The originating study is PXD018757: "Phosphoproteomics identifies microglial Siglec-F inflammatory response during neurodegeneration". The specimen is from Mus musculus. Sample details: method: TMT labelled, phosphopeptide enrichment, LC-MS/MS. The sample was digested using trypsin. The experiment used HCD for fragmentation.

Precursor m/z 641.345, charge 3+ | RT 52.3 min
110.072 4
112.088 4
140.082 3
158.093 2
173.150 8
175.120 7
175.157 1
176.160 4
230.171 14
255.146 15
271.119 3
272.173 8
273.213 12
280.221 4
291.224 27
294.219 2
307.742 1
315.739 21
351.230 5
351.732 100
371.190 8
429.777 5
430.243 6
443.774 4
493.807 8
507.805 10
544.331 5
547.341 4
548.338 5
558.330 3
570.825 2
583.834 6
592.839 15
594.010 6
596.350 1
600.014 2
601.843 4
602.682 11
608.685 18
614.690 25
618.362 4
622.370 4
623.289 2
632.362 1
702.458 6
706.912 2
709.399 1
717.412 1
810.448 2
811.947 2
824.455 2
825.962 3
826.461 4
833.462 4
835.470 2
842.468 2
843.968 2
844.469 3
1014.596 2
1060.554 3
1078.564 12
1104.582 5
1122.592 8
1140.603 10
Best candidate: (+229.16)-K(+229.16)DPSQTS(+79.97)PLGTPR (weak, 60%); or (+229.16)-K(+229.16)DPSQTSPLGT(+79.97)PR (weak, 40%)
The doubt is over which residue is modified.
From protein: Pleckstrin homology domain-containing family A member 6 (Plekha6, Q7TQG1); Neutral mass: 1921.013 Da
Identified fragments (top candidate):
  175.120 y1
  272.173 y2
  430.243 y4
  294.219 b1 2+
  702.458 b2
  351.732 b2 2+
  443.774 b4 2+
  1014.596 b5
  507.805 b5 2+
  558.330 b6 2+
  158.093 y1-NH3
  255.146 y2-NH3
  622.370 y6-H2O
  709.399 y7-H3PO4
  810.448 y8-H3PO4
  1122.592 y11-H3PO4
  592.839 b7-H3PO4 2+
  608.685 precursor-H3PO4 3+
  112.088 immonium R-NH3
  230.171 tag ion